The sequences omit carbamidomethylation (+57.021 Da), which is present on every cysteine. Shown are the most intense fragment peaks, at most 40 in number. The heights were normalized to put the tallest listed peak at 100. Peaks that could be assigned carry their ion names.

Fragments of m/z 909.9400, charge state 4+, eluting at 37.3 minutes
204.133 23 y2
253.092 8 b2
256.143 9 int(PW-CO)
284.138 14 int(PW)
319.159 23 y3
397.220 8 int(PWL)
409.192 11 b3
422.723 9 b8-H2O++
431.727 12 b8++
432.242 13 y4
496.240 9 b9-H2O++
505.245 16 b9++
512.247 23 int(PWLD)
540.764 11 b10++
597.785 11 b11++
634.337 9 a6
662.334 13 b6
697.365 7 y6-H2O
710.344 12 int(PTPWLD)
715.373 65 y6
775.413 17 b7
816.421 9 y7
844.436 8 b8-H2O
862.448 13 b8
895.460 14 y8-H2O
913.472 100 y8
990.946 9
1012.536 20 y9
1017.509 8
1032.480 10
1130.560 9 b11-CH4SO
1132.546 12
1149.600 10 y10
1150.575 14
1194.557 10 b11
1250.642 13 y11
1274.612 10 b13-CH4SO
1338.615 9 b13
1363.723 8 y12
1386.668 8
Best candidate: HDRPGVLSM(ox)ANSGPGTNGSQFFITHVPTPWLDGK
Match confidence: very high, 99%
Share of listed intensity explained: 90%
Source protein: Peptidyl-prolyl cis-trans isomerase (Fjoh_2191, A5FHU6)
Location: 93-126
Taxon: Flavobacterium johnsoniae
Measured neutral mass: 3635.731 Da

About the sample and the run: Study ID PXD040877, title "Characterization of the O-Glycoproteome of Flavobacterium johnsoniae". Sample origin: Flavobacterium johnsoniae UW101. Sample details: strain: UW101; material: soluble fraction; extract: SDS-PAGE gel bands, trypsin digest. Enzymatic digestion was performed using trypsin. The mass spectrometer was Orbitrap Fusion Lumos.